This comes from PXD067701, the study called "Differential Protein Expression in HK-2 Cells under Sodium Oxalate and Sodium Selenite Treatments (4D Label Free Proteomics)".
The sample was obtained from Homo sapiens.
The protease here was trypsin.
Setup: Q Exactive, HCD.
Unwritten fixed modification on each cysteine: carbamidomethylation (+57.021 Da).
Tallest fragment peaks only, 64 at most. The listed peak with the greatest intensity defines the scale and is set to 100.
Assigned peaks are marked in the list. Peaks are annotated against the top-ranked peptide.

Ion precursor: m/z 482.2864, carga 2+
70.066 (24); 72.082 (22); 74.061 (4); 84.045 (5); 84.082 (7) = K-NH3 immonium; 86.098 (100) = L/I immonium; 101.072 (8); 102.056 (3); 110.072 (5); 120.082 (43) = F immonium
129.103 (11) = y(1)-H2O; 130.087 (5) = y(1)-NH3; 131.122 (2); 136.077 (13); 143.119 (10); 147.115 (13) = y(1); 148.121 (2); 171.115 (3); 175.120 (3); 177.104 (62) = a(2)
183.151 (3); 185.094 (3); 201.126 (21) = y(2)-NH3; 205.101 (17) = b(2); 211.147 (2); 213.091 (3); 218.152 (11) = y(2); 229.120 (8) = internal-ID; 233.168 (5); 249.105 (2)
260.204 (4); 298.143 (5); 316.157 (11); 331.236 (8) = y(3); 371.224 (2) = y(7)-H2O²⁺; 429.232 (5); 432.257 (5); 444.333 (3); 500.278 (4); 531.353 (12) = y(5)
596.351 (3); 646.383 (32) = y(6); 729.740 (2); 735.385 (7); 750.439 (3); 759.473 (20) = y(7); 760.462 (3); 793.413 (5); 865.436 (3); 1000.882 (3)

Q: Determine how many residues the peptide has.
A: The peptide is 9 residues long.

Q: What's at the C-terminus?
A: Lysine, symbol K.

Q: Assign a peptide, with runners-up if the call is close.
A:
1. GFIDSIIAK (very strong)

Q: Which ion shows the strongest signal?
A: m/z 86.098 is identified as L/I immonium, representing the immonium ion of leucine or isoleucine.

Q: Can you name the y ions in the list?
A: y1, y2, y3, y5, y6 and y7.

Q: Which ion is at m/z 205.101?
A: m/z: 205.101 | Ion: b(2) | Description: the first 2 residues (GF), charge 1+

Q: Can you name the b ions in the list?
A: b2.